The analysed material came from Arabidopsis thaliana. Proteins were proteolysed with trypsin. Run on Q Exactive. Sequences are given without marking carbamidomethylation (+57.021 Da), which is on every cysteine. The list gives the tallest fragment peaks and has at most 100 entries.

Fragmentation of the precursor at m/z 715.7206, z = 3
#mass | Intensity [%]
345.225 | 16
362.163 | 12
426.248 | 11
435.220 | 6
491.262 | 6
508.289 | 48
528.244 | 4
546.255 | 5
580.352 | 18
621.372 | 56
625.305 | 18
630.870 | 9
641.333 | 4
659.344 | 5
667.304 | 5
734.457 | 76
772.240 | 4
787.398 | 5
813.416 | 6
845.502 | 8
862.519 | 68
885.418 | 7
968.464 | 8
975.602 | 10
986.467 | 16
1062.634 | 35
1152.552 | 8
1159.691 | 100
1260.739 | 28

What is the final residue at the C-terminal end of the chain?
The residue is arginine (R).

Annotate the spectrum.
y3+ 345.225
y4+ 508.289
y5+ 621.372
y6+ 734.457
y7+ 862.519
y8+ 975.602
y9+ 1062.634
y10+ 1159.691
y10++ 580.352
y11+ 1260.739
y11++ 630.870
b4+ 435.220
b5+ 625.305
b7+ 885.418
b8+ 986.467
y4-NH3+ 491.262
y7-NH3+ 845.502
b8-H2O+ 968.464
b10-H2O+ 1152.552
int. PYTPS 546.255
int. PYTPSI 659.344

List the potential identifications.
1. LGTYW[Trp->Kynurenin]PYTPSIQLLYGLR (confidence 85%)

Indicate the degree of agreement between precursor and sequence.
Expected m/z 715.7175; deviation +4.4 ppm.

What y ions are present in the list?
y3, y4, y5, y6, y7, y8, y9, y10 and y11.

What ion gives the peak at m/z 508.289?
The annotation at m/z 508.289 is y4+, which stands for the last 4 residues (YGLR), charge 1+.

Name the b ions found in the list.
b4, b5, b7 and b8.